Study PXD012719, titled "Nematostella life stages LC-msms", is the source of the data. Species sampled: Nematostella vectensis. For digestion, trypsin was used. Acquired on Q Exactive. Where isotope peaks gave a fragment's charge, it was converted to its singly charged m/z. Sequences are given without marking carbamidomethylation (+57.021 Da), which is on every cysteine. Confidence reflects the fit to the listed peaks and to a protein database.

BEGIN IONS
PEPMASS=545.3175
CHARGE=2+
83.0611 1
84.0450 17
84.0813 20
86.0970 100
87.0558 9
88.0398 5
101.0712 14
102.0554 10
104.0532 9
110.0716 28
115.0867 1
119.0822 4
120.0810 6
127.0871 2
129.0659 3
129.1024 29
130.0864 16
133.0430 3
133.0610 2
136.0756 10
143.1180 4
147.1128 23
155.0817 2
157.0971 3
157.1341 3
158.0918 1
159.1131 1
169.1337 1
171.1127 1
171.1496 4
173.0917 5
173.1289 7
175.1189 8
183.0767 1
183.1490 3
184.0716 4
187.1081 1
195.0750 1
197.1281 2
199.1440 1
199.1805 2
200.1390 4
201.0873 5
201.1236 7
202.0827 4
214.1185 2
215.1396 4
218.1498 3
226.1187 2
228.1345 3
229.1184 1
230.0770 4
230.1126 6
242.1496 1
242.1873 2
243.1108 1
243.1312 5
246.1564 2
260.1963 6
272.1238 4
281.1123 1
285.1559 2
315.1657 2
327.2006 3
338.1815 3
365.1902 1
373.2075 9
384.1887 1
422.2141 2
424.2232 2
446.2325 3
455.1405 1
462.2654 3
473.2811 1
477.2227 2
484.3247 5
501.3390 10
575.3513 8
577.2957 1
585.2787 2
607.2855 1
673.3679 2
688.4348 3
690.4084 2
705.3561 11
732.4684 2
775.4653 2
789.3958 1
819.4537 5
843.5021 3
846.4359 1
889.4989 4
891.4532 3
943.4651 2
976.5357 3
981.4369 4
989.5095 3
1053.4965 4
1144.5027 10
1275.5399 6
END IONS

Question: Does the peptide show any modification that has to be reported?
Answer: No, there is none to report.

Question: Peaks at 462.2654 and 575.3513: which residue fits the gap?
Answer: Delta = 113.0859; match: leucine or isoleucine (L/I) (residue mass 113.0841).

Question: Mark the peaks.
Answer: 175.1189 is y1; 462.2654 is y4; 575.3513 is y5; 688.4348 is y6; 775.4653 is y7; 889.4989 is y8; 976.5357 is y9; 201.1236 is b2; 315.1657 is b3; 158.0918 is y1-NH3; 384.1887 is b4-H2O; 173.1289 is a2; 86.0970 is L/I immonium; 87.0558 is N immonium

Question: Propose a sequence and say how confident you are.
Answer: LSNSIISTVR - almost certain, 99%

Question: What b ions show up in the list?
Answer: b2 and b3.